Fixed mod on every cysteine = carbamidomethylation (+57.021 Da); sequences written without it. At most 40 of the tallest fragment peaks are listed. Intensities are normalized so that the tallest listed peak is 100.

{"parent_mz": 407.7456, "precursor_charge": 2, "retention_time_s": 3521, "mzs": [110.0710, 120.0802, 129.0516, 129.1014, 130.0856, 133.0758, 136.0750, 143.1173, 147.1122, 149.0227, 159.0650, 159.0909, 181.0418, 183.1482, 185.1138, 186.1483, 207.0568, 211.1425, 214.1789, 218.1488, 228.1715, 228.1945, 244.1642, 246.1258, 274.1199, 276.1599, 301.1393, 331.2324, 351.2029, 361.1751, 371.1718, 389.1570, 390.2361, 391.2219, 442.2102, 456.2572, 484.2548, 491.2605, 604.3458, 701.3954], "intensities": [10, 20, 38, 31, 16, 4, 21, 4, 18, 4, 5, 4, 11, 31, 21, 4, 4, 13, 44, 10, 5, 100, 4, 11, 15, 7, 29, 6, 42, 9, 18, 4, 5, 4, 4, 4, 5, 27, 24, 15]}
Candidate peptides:
1) LPICIAK, near certain, 99%
Elemental formula: C37H67N9O9S
Precursor mass error: -2.0 ppm
Intensity explained: 39%
Backbone bonds with an ion: 6 of 6
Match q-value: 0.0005
Order not fixed by the main ion series: none
Ions assigned:
ion	m/z
y6++	351.2029
a2	183.1482
y1-H2O	129.1014
y4	491.2605
y5	604.3458
int. PIC	371.1718
y1	147.1122
y1-NH3	130.0856
y6	701.3954
b2	211.1425
y2	218.1488
y3	331.2324
b4	484.2548

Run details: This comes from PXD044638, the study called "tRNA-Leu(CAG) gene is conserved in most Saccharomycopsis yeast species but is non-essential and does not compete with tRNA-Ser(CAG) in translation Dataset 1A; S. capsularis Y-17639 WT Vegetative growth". The sample under study is from Saccharomycopsis capsularis. Sample details: strain: NRRL Y-17639; genotype: wild type; material: cells; medium: YPD agar; time: vegetative growth, 3 days. The digest was prepared with trypsin. Peptides were fragmented with HCD and the spectra were recorded on Q Exactive.